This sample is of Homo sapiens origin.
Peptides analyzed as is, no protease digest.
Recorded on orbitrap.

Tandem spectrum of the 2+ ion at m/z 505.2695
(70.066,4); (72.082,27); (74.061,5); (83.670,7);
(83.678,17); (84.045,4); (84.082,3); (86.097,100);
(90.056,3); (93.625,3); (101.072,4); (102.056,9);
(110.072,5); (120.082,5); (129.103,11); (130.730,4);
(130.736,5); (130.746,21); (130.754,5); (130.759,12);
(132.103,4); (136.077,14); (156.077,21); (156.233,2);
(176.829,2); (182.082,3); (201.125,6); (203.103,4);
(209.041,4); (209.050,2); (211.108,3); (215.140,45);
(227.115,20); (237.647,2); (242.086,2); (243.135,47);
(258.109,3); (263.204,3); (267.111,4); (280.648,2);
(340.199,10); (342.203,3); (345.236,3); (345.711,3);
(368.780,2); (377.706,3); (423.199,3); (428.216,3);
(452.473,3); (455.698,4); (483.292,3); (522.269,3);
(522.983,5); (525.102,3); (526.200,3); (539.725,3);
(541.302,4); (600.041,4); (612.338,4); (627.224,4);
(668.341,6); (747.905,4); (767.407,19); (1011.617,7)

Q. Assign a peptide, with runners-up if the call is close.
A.
#1 IEVEQALAH (confidence 99%)

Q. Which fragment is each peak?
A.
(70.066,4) [?]; (72.082,27) [V immonium]; (74.061,5) [?]; (83.670,7) [?];
(83.678,17) [?]; (84.045,4) [E-H2O immonium]; (84.082,3) [?]; (86.097,100) [L/I immonium];
(90.056,3) [?]; (93.625,3) [?]; (101.072,4) [Q immonium]; (102.056,9) [E immonium];
(110.072,5) [H immonium]; (120.082,5) [?]; (129.103,11) [?]; (130.730,4) [?];
(130.736,5) [?]; (130.746,21) [?]; (130.754,5) [?]; (130.759,12) [?];
(132.103,4) [?]; (136.077,14) [?]; (156.077,21) [y1+]; (156.233,2) [?];
(176.829,2) [?]; (182.082,3) [?]; (201.125,6) [?]; (203.103,4) [?];
(209.041,4) [?]; (209.050,2) [?]; (211.108,3) [?]; (215.140,45) [a2+];
(227.115,20) [y2+]; (237.647,2) [?]; (242.086,2) [?]; (243.135,47) [b2+];
(258.109,3) [internal EQ]; (263.204,3) [?]; (267.111,4) [?]; (280.648,2) [?];
(340.199,10) [y3+]; (342.203,3) [b3+]; (345.236,3) [?]; (345.711,3) [?];
(368.780,2) [?]; (377.706,3) [?]; (423.199,3) [?]; (428.216,3) [internal VEQA];
(452.473,3) [?]; (455.698,4) [?]; (483.292,3) [?]; (522.269,3) [y5-NH3+];
(522.983,5) [?]; (525.102,3) [?]; (526.200,3) [?]; (539.725,3) [?];
(541.302,4) [?]; (600.041,4) [?]; (612.338,4) [?]; (627.224,4) [?];
(668.341,6) [y6+]; (747.905,4) [?]; (767.407,19) [y7+]; (1011.617,7) [?]

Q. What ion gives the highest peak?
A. m/z 86.097 corresponds to L/I immonium, i.e. the immonium ion of leucine or isoleucine.

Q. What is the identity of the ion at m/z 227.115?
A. The m/z 227.115 peak is y2+, meaning the last 2 residues (AH), charge 1+.

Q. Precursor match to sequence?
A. Theory gives m/z 505.2693; the error is then +0.4 ppm.